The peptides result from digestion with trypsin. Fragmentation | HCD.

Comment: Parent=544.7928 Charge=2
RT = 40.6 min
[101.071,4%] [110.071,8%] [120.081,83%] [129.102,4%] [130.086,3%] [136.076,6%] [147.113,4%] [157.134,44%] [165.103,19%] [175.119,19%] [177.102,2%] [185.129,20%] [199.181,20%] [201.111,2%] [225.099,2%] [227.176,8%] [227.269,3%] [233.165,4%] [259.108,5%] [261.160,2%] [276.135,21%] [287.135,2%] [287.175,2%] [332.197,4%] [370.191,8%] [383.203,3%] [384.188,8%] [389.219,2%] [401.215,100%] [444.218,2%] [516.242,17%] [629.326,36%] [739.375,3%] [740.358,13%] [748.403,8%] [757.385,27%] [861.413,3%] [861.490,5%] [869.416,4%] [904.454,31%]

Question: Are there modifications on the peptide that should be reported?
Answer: No, none.

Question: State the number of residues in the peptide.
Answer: A total of 9 residues.

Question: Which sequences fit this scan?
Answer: ALFQLDPER (0.99)

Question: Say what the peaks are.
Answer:
mz,ion
101.071,immonium Q
120.081,immonium F
157.134,a2
175.119,y1
185.129,b2
233.165,internal-LF-CO
261.160,internal-LF
276.135,internal-FQ
287.135,y2-NH3
332.197,b3
370.191,y6-H2O²⁺
383.203,y3-H2O
384.188,y3-NH3
389.219,internal-LFQ
401.215,y3
444.218,y7-NH3²⁺
516.242,y4
629.326,y5
739.375,y6-H2O
740.358,y6-NH3
757.385,y6
904.454,y7

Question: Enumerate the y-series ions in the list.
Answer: y1, y3, y4, y5, y6 and y7.

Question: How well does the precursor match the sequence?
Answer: Theoretical m/z 544.7904; mass error +4.4 ppm.

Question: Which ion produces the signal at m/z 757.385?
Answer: The peak at m/z 757.385 comes from y6, that is, the last 6 residues (QLDPER), charge 1+.

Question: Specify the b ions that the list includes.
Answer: b2 and b3.